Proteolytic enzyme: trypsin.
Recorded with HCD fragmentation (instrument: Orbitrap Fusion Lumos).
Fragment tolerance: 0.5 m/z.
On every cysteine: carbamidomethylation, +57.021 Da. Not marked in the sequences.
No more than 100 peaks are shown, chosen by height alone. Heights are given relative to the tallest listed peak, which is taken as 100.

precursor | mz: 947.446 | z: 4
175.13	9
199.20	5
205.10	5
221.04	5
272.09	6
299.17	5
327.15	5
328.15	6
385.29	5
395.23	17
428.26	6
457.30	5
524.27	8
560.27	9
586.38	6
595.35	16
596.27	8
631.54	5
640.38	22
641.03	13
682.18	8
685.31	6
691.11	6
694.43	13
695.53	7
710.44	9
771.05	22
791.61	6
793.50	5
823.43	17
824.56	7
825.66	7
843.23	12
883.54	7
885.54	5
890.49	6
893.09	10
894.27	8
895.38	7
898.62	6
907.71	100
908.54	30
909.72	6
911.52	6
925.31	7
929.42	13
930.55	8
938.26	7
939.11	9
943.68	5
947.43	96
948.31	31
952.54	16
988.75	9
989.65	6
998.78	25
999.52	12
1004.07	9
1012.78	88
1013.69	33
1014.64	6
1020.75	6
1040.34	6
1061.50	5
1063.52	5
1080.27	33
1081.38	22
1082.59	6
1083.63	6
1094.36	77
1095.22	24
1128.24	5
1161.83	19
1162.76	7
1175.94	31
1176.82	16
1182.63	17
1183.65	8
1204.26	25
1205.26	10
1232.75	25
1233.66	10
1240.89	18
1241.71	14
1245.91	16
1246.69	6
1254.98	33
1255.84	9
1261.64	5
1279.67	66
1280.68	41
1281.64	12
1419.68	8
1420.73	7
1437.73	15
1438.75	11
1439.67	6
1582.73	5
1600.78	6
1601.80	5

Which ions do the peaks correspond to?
[(175.13, "y1 +R"), (395.23, "y3 +GY"), (524.27, "y4 +E"), (595.35, "y5 +A"), (694.43, "y6 +V"), (823.43, "y7 +E"), (952.54, "y8 +E"), (1182.63, "y10 +TE"), (1279.67, "y11 +P"), (640.38, "y11++"), (1437.73, "y13 +GT"), (1600.78, "y14 +Y"), (939.11, "y16++ +LY"), (1080.27, "y19++ +GEP"), (385.29, "b3 +RVE"), (883.54, "b7"), (771.05, "b13++"), (843.23, "b15++ +SG"), (907.71, "b16++ +E"), (1012.78, "b18++ +PL"), (1094.36, "b19++ +Y"), (1175.94, "b20++ +Y"), (1204.26, "b21++ +G"), (1254.98, "b22++ +T"), (1063.52, "y9-H2O"), (1261.64, "y11-H2O"), (1419.68, "y13-H2O"), (1582.73, "y14-H2O"), (596.27, "y5 13C"), (695.53, "y6 13C"), (824.56, "y7 13C"), (1183.65, "y10 13C"), (1280.68, "y11 13C"), (1438.75, "y13 13C"), (1601.80, "y14 13C")]

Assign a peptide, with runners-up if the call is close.
RVELQQEAEERGDSGEPLYYGTPTEEEVAEGYR [near certain]

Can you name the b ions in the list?
b3, b7, b13, b15, b16, b18, b19, b20, b21 and b22.

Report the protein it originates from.
Uncharacterized protein (Tb10.61.0540, Q387T8), residues 118 to 150.

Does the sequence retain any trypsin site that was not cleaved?
2, on the C-terminal side of R1 and R11.